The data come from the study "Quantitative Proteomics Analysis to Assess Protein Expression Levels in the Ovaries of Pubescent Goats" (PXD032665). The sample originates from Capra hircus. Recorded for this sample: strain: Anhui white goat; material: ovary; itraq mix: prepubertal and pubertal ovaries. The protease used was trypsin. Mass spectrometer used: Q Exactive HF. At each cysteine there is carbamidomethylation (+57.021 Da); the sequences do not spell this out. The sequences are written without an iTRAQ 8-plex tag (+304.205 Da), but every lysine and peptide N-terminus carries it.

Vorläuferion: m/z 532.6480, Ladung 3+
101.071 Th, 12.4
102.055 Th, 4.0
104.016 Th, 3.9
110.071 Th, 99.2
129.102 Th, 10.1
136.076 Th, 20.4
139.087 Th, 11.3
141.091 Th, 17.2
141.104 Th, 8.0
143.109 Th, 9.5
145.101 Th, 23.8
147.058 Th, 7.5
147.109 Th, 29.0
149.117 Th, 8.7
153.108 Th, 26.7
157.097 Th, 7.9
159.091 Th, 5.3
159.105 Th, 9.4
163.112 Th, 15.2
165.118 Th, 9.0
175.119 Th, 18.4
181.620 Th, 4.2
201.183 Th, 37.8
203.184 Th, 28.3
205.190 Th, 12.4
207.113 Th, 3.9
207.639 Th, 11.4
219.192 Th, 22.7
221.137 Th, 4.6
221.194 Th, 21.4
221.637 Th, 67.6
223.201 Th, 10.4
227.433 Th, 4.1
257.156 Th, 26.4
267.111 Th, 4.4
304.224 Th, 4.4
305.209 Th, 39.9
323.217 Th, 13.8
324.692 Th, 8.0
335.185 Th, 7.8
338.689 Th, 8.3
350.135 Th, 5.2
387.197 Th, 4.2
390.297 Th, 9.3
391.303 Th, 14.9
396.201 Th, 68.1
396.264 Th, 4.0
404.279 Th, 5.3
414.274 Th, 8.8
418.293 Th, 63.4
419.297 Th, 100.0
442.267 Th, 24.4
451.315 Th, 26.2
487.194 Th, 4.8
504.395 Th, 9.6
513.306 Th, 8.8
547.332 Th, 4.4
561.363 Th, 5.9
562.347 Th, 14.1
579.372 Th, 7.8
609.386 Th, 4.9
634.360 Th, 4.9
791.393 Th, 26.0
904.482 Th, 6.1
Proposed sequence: HAYDLIQK
Confidence: near certain
Not ruled out: n/a
Formula: C59[13C]14H118N18[15N]2O19 | Theoretical neutral mass: 1594.9293 Da | Matched intensity: 42% | Cleavages seen: 7 of 7 | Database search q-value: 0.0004 | Measured neutral mass: 1594.922 Da | Order taken from the database: none
Fragment ions: Imm-Q (101.071), Imm-H (110.071), Imm-Y (136.076), b1²⁺ (221.637), b2²⁺ (257.156), whole tag (305.209), b3²⁺ (338.689), internal AYD (350.135), b4-H2O²⁺ (387.197), b4²⁺ (396.201), a1 (414.274), b1 (442.267), y1 (451.315), b2 (513.306), y2-H2O (561.363), y2-NH3 (562.347), y2 (579.372), b4 (791.393), b5 (904.482)